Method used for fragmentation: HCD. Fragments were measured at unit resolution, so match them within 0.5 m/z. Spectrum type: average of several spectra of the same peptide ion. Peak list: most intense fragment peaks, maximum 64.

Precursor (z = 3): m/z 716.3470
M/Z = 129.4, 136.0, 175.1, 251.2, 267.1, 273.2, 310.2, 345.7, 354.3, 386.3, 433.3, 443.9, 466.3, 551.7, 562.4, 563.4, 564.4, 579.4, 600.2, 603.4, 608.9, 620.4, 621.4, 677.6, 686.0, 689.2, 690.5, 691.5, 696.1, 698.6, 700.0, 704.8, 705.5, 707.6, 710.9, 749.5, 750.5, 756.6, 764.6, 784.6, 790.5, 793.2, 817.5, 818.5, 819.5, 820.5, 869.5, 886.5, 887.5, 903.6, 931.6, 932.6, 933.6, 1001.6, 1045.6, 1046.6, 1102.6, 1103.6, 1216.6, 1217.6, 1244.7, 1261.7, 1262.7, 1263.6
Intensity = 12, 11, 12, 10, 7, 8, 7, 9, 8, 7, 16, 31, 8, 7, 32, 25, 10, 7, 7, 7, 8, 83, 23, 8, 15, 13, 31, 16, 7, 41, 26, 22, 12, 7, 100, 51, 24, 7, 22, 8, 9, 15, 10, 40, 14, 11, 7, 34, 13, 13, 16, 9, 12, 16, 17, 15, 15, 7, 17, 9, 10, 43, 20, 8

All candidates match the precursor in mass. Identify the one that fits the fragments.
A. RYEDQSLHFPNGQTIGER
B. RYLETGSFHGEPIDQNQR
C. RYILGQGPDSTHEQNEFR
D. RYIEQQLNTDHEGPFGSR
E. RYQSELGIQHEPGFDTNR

It is D, RYIEQQLNTDHEGPFGSR. Per candidate, the matched b and y ions number 2 for A, 5 for B, 5 for C, 24 for D and 2 for E.

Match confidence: high
Fragment ions: [(620.4, "y(6)"), (749.5, "y(7)"), (1261.7, "b(10)"), (818.5, "b(6)"), (886.5, "y(8)"), (562.4, "b(4)"), (443.9, "y(8)²⁺ or y(12)³⁺"), (690.5, "b(5)"), (700.0, "b(11)²⁺"), (563.4, "y(5)"), (750.5, "y(7) M+1"), (621.4, "y(6) M+1"), (764.6, "b(12)²⁺"), (1262.7, "b(10) M+1"), (1216.6, "y(11)"), (1045.6, "b(8)"), (433.3, "b(3)"), (1001.6, "y(9)"), (931.6, "b(7)"), (691.5, "b(5) M+1"), (1102.6, "y(10)"), (793.2, "b(13)²⁺"), (819.5, "b(6) M+1"), (887.5, "y(8) M+1"), (903.6, "a(7)"), (175.1, "y(1)"), (136.0, "Imm-Y"), (1244.7, "b(10)-NH3"), (564.4, "y(5) M+1"), (790.5, "a(6)"), (1217.6, "y(11) M+1"), (932.6, "b(7) M+1"), (466.3, "y(4)"), (608.9, "y(11)²⁺"), (869.5, "y(8)-NH3"), (1103.6, "y(10) M+1"), (551.7, "y(10)²⁺"), (603.4, "y(6)-NH3")]